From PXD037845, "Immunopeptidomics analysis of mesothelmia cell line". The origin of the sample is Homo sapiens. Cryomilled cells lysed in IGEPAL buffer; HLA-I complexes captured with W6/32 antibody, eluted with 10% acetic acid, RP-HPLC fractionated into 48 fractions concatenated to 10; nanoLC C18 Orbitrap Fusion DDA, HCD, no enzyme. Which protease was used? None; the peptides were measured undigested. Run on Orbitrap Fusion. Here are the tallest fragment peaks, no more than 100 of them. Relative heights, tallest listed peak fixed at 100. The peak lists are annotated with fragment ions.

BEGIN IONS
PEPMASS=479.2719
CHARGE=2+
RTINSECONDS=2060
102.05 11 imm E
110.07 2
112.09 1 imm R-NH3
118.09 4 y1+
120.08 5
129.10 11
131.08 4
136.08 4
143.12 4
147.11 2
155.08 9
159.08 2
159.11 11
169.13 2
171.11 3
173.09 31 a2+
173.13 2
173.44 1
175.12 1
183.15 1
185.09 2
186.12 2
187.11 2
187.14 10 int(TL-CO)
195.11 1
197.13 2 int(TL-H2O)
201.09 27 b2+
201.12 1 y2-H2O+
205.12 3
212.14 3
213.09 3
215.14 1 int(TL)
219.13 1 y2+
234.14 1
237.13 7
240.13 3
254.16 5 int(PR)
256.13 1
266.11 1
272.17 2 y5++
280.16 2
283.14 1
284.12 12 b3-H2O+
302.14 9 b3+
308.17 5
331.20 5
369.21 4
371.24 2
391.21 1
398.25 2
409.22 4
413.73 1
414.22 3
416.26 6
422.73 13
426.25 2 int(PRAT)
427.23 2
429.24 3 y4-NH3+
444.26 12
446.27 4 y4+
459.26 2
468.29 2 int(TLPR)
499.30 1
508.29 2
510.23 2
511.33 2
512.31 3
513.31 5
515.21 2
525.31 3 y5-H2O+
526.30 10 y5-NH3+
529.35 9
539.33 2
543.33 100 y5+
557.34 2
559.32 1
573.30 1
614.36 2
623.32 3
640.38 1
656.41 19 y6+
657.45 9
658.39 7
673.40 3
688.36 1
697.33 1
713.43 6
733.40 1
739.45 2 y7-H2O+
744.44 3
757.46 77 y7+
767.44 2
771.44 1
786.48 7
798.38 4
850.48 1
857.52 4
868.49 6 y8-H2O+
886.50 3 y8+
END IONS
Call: AETLPRATV
Confidence: almost certain
Elemental formula: C41H72N12O14
Error: +0.2 ppm
Intensity explained: 58%
Backbone bonds with an ion: 7 of 8
Measured neutral mass: 956.529 Da
Order not shown by the fragments: R6-A7